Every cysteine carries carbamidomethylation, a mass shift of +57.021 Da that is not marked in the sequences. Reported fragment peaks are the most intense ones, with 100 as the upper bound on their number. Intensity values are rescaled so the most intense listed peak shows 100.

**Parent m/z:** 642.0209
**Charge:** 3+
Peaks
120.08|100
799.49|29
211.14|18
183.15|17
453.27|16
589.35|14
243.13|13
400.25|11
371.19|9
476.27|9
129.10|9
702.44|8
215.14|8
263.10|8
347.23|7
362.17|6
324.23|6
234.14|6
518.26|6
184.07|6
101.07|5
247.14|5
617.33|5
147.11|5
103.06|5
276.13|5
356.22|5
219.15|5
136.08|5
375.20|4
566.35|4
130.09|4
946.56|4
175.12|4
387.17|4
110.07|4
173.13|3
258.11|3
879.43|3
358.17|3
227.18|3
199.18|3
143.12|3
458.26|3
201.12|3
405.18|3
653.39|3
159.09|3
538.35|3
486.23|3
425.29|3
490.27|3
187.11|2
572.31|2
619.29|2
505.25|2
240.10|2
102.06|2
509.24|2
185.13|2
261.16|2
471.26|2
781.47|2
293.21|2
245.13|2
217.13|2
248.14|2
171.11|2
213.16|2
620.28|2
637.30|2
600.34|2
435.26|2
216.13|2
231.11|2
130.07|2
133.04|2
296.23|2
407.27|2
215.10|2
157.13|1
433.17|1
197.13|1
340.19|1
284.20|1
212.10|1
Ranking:
  LEQFVFDVFPLIELSK - confident, 99%
Modified residues: none; Error: +0.8 ppm; Cleavages seen: 13 of 15; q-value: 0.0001; Protein: UDP-N-acetylglucosamine diphosphorylase (NCU02109, Q7SDM4); Residues: 388-403; Observed mass: 1923.041 Da; Residues the ladder does not order: L1-E2, F6-D7
Fragment assignments: immonium Q = 101.07 | immonium E = 102.06 | immonium F = 120.08 | y1-18 = 129.10 | y1-17 = 130.09 | y1 = 147.11 | int(LS-28) = 173.13 | int(PL-28) = 183.15 | int(DV-28) = 187.11 | int(LI-28) = 199.18 | int(LS) = 201.12 | int(PL) = 211.14 | int(DV) = 215.10 | a2 = 215.14 | y2-18 = 216.13 | int(FP-28) = 217.13 | int(FV-28) = 219.15 | int(LI) = 227.18 | y2 = 234.14 | b2 = 243.13 | int(FP) = 245.13 | int(FV) = 247.14 | int(FD) = 263.10 | int(QF) = 276.13 | int(PLI) = 324.23 | y3 = 347.23 | int(LIE) = 356.22 | int(VFD) = 362.17 | b3 = 371.19 | int(QFV) = 375.20 | int(EQF-18) = 387.17 | y7(2+) = 400.25 | int(EQF) = 405.18 | int(PLIE) = 453.27 | y4-18 = 458.26 | y4 = 476.27 | int(FVFD) = 509.24 | b4 = 518.26 | int(PLIEL) = 566.35 | y5 = 589.35 | b5 = 617.33 | int(PLIELS) = 653.39 | y6 = 702.44 | y7 = 799.49 | b7 = 879.43 | y8 = 946.56

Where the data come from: Sample from Neurospora crassa. The sample: strain: FGSC 2489; genotype: wild type; medium: Vogel's salts, pre-grown on 2% sucrose; treatment: glucomannodextrins; dose: 2 mM; time: 2 minute. Digestion of the proteins employed trypsin. The spectra were recorded on Q Exactive.